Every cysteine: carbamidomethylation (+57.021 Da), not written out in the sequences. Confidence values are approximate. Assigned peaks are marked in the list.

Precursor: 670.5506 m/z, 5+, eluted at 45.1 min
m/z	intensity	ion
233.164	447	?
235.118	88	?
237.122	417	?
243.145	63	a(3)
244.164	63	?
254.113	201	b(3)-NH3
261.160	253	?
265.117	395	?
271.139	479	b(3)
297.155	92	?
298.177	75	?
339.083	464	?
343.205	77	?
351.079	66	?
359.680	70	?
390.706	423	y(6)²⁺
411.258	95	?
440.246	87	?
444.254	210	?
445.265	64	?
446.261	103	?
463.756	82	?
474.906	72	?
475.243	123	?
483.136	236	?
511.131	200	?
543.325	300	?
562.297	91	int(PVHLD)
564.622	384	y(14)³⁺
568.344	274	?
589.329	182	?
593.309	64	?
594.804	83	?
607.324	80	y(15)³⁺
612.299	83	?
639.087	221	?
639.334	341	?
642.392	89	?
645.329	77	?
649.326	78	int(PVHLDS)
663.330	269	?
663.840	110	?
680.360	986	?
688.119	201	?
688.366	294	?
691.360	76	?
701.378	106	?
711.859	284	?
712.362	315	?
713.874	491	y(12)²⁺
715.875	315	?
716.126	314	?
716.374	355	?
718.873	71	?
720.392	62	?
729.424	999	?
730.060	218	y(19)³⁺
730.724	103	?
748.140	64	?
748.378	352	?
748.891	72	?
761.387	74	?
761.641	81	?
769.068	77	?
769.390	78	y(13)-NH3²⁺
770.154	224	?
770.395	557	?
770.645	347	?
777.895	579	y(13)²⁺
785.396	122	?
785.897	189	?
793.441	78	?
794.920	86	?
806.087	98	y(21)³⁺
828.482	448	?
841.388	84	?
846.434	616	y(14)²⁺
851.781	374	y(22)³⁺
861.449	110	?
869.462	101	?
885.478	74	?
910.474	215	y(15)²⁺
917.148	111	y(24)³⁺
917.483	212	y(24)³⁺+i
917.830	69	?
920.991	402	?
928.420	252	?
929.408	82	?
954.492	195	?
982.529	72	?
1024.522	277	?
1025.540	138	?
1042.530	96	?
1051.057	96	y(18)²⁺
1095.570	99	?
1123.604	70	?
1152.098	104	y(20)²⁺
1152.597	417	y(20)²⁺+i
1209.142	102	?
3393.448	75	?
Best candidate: NGVAQEPVHLDSPAIKHQFLLTGDTQGRYR selected as M+1, probability 90%
Elemental formula: C147H231N45O45
Intensity explained: 26%
Precursor neutral mass: 3347.717 Da (M+1 peak)

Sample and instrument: The sample originates from Homo sapiens. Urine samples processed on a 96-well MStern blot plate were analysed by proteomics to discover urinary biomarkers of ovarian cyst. Peptides were produced with trypsin as the protease. How were the ions fragmented? By HCD.